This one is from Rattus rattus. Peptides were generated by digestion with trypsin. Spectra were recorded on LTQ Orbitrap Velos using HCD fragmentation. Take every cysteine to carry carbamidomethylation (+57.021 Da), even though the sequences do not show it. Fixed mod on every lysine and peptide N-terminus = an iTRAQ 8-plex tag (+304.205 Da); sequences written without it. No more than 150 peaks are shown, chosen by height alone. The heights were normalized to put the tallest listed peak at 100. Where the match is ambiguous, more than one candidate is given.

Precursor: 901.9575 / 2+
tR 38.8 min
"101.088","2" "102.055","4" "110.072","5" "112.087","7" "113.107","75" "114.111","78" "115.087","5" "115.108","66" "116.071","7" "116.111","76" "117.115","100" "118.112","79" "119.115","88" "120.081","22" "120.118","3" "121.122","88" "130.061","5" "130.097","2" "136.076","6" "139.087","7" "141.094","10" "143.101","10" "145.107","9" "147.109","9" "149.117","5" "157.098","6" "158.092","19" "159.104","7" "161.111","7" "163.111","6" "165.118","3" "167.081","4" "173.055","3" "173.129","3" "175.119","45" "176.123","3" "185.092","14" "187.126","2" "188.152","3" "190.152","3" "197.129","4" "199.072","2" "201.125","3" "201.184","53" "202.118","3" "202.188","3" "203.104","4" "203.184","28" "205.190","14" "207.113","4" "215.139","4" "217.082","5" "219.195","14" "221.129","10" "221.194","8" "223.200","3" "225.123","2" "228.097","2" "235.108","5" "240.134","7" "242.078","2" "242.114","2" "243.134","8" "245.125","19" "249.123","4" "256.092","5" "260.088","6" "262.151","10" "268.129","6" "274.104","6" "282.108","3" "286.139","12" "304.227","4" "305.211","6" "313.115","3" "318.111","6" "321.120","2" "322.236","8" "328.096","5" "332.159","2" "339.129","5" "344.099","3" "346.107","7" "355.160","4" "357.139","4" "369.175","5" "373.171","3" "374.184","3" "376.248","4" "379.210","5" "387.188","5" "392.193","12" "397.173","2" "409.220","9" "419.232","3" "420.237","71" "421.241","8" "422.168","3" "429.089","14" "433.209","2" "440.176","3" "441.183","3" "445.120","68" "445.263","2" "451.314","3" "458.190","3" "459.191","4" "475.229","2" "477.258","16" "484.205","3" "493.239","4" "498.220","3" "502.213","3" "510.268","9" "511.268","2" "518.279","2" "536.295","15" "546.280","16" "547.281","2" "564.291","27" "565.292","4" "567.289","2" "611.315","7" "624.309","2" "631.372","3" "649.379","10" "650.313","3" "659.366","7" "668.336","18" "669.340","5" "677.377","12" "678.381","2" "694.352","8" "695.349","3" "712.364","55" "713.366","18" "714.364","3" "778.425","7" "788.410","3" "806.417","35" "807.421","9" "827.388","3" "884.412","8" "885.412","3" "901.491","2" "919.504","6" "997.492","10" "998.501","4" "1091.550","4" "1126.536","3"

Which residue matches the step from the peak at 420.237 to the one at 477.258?
Gap of 57.021 observed, consistent with residue mass 57.021 for glycine (G).

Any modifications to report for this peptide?
No, none to report.

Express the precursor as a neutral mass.
It is 1801.900 Da, since (m/z − 1.00728) × 2 gives that value.

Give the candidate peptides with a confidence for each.
DGSLEIGDTTTFSR (99%)

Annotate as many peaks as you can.
102.055 imm(E), 112.087 imm(R-17), 113.107 reporter, 114.111 reporter, 115.108 reporter, 116.111 reporter, 117.115 reporter, 118.112 reporter, 119.115 reporter, 120.118 reporter, 121.122 reporter, 158.092 y(1)-17, 173.055 int. GD, 173.129 int. SL-28, 175.119 y(1), 176.123 y(1)+i, 185.092 int. TT-18, 199.072 int. DT-18, 201.125 int. SL, 203.104 int. TT, 207.113 int. FS-28, 215.139 int. LE-28, 217.082 int. DT, 221.129 int. TF-28, 225.123 int. LE-18, 235.108 int. FS, 243.134 int. LE, 245.125 y(2)-17, 249.123 int. TF, 256.092 int. GDT-18, 262.151 y(2), 274.104 int. GDT, 286.139 int. IGD, 305.211 whole tag, 387.188 int. GSLE, 392.193 y(3)-17, 409.220 y(3), 420.237 b(1), 421.241 b(1)+i, 477.258 b(2), 493.239 y(4)-17, 510.268 y(4), 511.268 y(4)+i, 536.295 a(3), 546.280 b(3)-18, 547.281 b(3)-18+i, 564.291 b(3), 565.292 b(3)+i, 611.315 y(5), 649.379 a(4), 659.366 b(4)-18, 677.377 b(4), 678.381 b(4)+i, 694.352 y(6)-18, 695.349 y(6)-18+i, 712.364 y(6), 713.366 y(6)+i, 714.364 y(6)+2i, 778.425 a(5), 788.410 b(5)-18, 806.417 b(5), 807.421 b(5)+i, 827.388 y(7), 884.412 y(8), 885.412 y(8)+i, 919.504 b(6), 997.492 y(9), 998.501 y(9)+i, 1091.550 b(8), 1126.536 y(10)

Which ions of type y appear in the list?
y1, y2, y3, y4, y5, y6, y7, y8, y9 and y10.